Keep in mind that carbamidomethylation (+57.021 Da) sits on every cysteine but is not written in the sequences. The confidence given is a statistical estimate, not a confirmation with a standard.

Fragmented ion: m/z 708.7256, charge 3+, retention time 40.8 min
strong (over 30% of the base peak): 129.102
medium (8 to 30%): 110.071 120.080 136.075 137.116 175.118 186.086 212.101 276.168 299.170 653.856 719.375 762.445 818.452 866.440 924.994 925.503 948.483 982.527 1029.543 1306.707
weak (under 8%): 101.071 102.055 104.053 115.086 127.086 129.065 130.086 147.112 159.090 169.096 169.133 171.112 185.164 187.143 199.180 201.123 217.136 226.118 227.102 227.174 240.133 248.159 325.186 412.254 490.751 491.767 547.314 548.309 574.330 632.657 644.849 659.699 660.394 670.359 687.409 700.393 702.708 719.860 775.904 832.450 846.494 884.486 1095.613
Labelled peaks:
101.071: imm(Q)
104.053: imm(M)
120.080: imm(F)
129.102: y1-H2O
130.086: y1-NH3
136.075: imm(Y)
147.112: y1
171.112: internal IG
186.086: internal GQ
199.180: internal IL-CO
212.101: internal PN
227.174: internal IL
248.159: y2
276.168: b2
299.170: internal GQI
325.186: internal PNI
412.254: internal GQIL
491.767: y9++
548.309: y10++
574.330: b5
644.849: y12-H2O++
653.856: y12++
659.699: y18+++
687.409: b6
702.708: p-H2O+++
719.375: y13++
762.445: y7
775.904: y14++
818.452: b7
832.450: y15++
866.440: b16-NH3++
924.994: y17++
925.503: y8
982.527: y9
1029.543: b9
1095.613: y10
1306.707: y12
Best match: FKGQILMPNIGYGSNKKTK 99%
PTMs: none
Bonds covered: 12 of 18
Protein: Large ribosomal subunit protein eL32 (RPL32, P62910)
Location: 49-67
Species: Homo sapiens

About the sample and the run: The specimen is from Homo sapiens. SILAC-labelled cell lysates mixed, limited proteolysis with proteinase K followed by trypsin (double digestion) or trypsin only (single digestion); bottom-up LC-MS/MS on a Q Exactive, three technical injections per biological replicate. The sample: material: cell lysate; method: SILAC, Q Exactive; silac pair: MCF-10A vs MCF-7. Proteolytic enzyme: trypsin. Fragmentation | HCD.